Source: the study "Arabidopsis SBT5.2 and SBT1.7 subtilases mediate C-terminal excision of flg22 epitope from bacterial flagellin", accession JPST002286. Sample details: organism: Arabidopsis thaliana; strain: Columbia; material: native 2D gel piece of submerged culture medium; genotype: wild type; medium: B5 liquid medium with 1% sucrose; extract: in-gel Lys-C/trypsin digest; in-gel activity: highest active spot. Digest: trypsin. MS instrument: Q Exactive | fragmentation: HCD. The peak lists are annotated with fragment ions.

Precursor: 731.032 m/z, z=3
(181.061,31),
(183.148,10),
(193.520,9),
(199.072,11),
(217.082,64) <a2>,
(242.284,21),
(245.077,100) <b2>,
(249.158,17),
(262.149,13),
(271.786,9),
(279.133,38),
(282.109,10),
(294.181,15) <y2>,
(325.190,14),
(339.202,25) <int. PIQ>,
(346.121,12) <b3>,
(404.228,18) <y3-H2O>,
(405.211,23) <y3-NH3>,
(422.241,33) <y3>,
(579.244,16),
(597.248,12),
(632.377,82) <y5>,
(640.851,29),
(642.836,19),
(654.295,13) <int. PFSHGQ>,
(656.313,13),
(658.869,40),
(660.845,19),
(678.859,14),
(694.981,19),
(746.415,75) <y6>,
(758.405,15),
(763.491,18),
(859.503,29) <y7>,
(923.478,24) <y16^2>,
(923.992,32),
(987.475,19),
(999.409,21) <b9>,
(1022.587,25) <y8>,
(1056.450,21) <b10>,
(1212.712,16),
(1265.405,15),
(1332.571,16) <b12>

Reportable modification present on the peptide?
No, none to report.

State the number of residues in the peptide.
The peptide is 19 residues long.

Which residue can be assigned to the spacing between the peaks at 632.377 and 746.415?
The distance between the peaks is 114.038, which fits the residue mass of asparagine (N), 114.043.

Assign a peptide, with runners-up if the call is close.
DETPFSHGQGLYINPIQFK
How sure: almost certain, 99%

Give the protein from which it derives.
Lectin-like protein LEC (LEC, Q9LJR2, Arabidopsis thaliana), residues 58 to 76; it is shared, with other genes numbering 1.